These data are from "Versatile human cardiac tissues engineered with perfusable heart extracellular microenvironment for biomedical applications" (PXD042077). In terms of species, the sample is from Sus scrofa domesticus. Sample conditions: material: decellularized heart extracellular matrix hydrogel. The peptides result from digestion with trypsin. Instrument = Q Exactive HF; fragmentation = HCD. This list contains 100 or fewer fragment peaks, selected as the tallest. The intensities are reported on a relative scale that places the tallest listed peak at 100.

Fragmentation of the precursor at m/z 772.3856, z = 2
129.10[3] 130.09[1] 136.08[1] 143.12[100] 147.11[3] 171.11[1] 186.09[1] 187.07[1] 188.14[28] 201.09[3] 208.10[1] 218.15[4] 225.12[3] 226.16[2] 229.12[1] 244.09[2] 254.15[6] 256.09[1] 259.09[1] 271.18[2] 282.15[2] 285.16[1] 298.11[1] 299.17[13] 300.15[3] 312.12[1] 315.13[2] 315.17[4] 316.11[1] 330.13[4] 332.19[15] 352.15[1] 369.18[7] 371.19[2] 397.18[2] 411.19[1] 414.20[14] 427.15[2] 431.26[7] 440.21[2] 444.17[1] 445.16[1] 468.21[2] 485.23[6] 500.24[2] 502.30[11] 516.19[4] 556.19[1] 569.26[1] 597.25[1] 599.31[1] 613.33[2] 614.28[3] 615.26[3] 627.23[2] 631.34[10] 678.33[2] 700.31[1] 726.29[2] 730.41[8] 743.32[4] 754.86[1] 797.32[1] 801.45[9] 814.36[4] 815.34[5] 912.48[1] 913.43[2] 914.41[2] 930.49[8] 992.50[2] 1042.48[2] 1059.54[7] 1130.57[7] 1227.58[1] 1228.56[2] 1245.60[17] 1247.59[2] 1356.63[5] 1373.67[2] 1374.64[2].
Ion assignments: 147.11 -> y1 | 218.15 -> y2 | 332.19 -> y3 | 431.26 -> y4 | 502.30 -> y5 | 631.34 -> y6 | 730.41 -> y7 | 801.45 -> y8 | 930.49 -> y9 | 1059.54 -> y10 | 1130.57 -> y11 | 1245.60 -> y12 | 171.11 -> b1 | 299.17 -> b2 | 414.20 -> b3 | 485.23 -> b4 | 614.28 -> b5 | 743.32 -> b6 | 814.36 -> b7 | 913.43 -> b8 | 129.10 -> y1-H2O | 130.09 -> y1-NH3 | 315.17 -> y3-NH3 | 613.33 -> y6-H2O | 912.48 -> y9-H2O | 1227.58 -> y12-H2O | 1228.56 -> y12-NH3 | 1356.63 -> y13-NH3 | 678.33 -> y13-H2O²⁺ | 282.15 -> b2-NH3 | 397.18 -> b3-NH3 | 468.21 -> b4-NH3 | 597.25 -> b5-NH3 | 726.29 -> b6-NH3 | 797.32 -> b7-NH3 | 143.12 -> a1 | 271.18 -> a2 | 186.09 -> int NA | 187.07 -> int DA | 201.09 -> int AE | 229.12 -> int VE | 244.09 -> int QD | 259.09 -> int EE | 285.16 -> int AVN | 298.11 -> int DAE-H2O | 312.12 -> int AEE-H2O | 315.13 -> int QDA | 316.11 -> int DAE | 330.13 -> int AEE | 371.19 -> int AVEA | 444.17 -> int QDAE | 445.16 -> int DAEE
Peptide: [Carbamidomethyl]-LQDAEEAVEAVNAK
Reliability: outside chance
Neutral mass: 1542.757 Da